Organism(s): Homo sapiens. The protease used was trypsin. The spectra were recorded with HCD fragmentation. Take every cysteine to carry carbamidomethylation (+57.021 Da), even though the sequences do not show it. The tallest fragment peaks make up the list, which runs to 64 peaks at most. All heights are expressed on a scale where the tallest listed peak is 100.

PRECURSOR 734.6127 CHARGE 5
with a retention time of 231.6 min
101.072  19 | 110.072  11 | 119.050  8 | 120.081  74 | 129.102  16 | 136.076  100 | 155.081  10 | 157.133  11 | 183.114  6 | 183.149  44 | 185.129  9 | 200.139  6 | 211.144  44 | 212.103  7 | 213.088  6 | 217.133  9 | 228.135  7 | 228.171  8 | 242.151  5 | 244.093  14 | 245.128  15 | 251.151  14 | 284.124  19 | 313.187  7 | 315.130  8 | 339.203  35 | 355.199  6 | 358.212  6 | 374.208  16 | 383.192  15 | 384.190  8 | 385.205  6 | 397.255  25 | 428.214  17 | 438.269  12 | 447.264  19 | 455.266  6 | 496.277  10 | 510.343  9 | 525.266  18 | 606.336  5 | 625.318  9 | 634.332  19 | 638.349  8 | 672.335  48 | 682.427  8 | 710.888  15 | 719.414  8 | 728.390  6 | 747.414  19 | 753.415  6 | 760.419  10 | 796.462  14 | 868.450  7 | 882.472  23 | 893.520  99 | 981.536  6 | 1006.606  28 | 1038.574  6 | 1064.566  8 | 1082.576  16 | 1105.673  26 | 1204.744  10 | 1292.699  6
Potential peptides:
  LAQDPFPLYPGEVLEKDITPLQVVLPNTALHLK (90%)
Mods: none; Theoretical neutral mass: 3668.0229 Da; Bond coverage: 14 of 32; Measured neutral mass: 3668.027 Da
Annotated peaks:
397.255: y3
510.343: y4
682.427: y6
796.462: y7
893.520: y8
447.264: y8++
1006.606: y9
1105.673: y10
1204.744: y11
185.129: b2
313.187: b3
428.214: b4
525.266: b5
672.335: b6
882.472: b8
129.102: y1-H2O
157.133: a2
155.081: internal-PG
183.149: internal-PL-CO
200.139: internal-QV-CO
211.144: internal-PL
212.103: internal-PN
213.088: internal-DP
217.133: internal-PF-CO
228.135: internal-QV
242.151: internal-LQ
244.093: internal-QD
245.128: internal-PF
251.151: internal-LH
284.124: internal-PGE
315.130: internal-AQD
339.203: internal-PLQ
358.212: internal-FPL
374.208: internal-PLY
383.192: internal-PGEV
384.190: internal-PNTA
438.269: internal-PLQV
455.266: internal-PFPL
496.277: internal-PGEVL
625.318: internal-PGEVLE
634.332: internal-PNTALH
101.072: imm Q
110.072: imm H
120.081: imm F
136.076: imm Y